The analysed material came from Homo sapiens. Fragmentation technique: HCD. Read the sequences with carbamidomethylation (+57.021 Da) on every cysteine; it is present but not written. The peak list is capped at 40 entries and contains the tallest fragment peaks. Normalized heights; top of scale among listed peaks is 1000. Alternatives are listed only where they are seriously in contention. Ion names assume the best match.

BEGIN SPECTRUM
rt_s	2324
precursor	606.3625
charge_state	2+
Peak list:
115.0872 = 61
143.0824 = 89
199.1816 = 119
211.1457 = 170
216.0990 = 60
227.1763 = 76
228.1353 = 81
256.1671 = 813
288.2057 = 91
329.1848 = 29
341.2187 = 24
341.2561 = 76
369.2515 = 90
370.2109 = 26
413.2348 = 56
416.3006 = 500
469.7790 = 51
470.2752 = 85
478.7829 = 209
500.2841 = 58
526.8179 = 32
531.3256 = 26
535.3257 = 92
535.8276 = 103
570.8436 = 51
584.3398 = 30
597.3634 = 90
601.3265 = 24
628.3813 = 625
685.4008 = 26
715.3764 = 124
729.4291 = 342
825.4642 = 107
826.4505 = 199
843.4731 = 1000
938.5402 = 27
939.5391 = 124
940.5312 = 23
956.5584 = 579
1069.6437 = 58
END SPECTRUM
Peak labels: 416.30 -> y3 | 531.33 -> y4 | 628.38 -> y5 | 729.43 -> y6 | 843.47 -> y7 | 956.56 -> y8 | 478.78 -> y8++ | 1069.64 -> y9 | 535.33 -> y9++ | 570.84 -> y10++ | 143.08 -> b2 | 256.17 -> b3 | 369.25 -> b4 | 584.34 -> b6 | 825.46 -> y7-H2O | 826.45 -> y7-NH3 | 413.23 -> y7-H2O++ | 938.54 -> y8-H2O | 939.54 -> y8-NH3 | 469.78 -> y8-H2O++ | 115.09 -> a2 | 341.26 -> a4 | 597.36 -> p-H2O++ | 199.18 -> IL-CO internal | 216.10 -> NT internal | 227.18 -> IL internal | 228.14 -> LN internal | 329.18 -> LNT internal | 341.22 -> ILN internal | 535.83 -> y9++ isotope
Candidate sequences:
1) AAILNTPDLRK (99%)
Mass error: +5.8 ppm
Precursor neutral mass: 1210.710 Da
Order taken from the database: L9-K11